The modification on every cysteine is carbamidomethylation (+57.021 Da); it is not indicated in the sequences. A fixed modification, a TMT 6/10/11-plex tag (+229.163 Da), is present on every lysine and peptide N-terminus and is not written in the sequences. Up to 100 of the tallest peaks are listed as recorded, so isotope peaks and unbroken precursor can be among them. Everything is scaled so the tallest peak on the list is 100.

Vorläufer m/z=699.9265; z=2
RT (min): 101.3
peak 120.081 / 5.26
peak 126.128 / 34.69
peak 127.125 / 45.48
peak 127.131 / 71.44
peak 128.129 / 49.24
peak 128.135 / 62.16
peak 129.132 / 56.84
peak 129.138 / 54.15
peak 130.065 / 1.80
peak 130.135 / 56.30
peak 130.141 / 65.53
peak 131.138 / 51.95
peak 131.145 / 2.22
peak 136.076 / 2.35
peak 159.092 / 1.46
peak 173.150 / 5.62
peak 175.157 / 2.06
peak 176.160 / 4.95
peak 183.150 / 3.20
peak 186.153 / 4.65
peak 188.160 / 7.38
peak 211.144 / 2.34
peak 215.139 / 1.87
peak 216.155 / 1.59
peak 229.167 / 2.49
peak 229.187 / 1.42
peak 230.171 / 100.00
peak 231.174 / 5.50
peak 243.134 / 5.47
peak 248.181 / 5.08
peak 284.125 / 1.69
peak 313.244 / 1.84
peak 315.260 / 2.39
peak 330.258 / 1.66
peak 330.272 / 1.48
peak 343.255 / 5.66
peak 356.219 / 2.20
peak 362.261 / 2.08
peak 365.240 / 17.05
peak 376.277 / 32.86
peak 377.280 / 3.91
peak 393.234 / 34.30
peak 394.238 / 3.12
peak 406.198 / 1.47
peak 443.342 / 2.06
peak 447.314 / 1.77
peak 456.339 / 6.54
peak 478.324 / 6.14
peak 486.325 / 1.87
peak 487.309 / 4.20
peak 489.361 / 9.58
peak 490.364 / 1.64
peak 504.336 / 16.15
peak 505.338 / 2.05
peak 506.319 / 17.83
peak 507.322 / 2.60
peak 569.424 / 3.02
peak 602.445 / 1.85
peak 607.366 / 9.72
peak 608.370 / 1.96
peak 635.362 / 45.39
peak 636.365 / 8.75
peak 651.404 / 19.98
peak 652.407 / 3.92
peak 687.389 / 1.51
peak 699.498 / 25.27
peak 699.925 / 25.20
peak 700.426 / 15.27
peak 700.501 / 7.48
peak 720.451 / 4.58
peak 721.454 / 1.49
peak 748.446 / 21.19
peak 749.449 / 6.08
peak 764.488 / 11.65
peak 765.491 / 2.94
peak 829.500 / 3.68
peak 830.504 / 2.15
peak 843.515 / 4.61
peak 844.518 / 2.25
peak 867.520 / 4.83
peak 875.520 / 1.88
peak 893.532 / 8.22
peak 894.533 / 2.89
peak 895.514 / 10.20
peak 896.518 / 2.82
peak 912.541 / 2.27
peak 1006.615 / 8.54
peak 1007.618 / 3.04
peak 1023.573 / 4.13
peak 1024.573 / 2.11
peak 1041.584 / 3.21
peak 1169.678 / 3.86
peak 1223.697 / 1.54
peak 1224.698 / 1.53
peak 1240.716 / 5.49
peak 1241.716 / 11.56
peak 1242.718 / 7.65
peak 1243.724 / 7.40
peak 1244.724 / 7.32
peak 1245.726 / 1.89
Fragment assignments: 120.081 is immonium F | 126.128 is tag reporter | 127.125 is tag reporter | 127.131 is tag reporter | 128.129 is tag reporter | 128.135 is tag reporter | 129.132 is tag reporter | 129.138 is tag reporter | 130.135 is tag reporter | 130.141 is tag reporter | 131.138 is tag reporter | 131.145 is tag reporter | 136.076 is immonium Y | 215.139 is int LE-CO | 230.171 is whole tag | 231.174 is whole tag isotope | 243.134 is int LE | 356.219 is int LEL | 365.240 is a1 | 376.277 is y1 | 377.280 is y1 isotope | 393.234 is b1 | 394.238 is b1 isotope | 478.324 is a2 | 486.325 is y2-H2O | 487.309 is y2-NH3 | 504.336 is y2 | 505.338 is y2 isotope | 506.319 is b2 | 507.322 is b2 isotope | 607.366 is a3 | 608.370 is a3 isotope | 635.362 is b3 | 636.365 is b3 isotope | 651.404 is y3 | 652.407 is y3 isotope | 699.925 is precursor^2 | 700.426 is precursor^2 isotope | 720.451 is a4 | 721.454 is a4 isotope | 748.446 is b4 | 749.449 is b4 isotope | 764.488 is y4 | 765.491 is y4 isotope | 867.520 is a5 | 875.520 is y5-H2O | 893.532 is y5 | 894.533 is y5 isotope | 895.514 is b5 | 896.518 is b5 isotope | 1006.615 is y6 | 1007.618 is y6 isotope | 1023.573 is b6 | 1024.573 is b6 isotope
Best hit: YLELFQK, very strong, 99%
Error: +4.3 ppm
Bonds covered: 6 of 6
Protein: Exostosin-like 2 (Extl2, Q9ES89)
Organism: Mus musculus
Measured neutral mass: 1397.838 Da
Residues the ladder does not order: none

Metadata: Sample source (organism): Mus musculus. Sample details: material: spinal cord, Triton X-100 insoluble fraction; extract: 0.5% Triton X-100 insoluble fraction. Proteins were subjected to digestion with trypsin. Recorded on Orbitrap Fusion Lumos.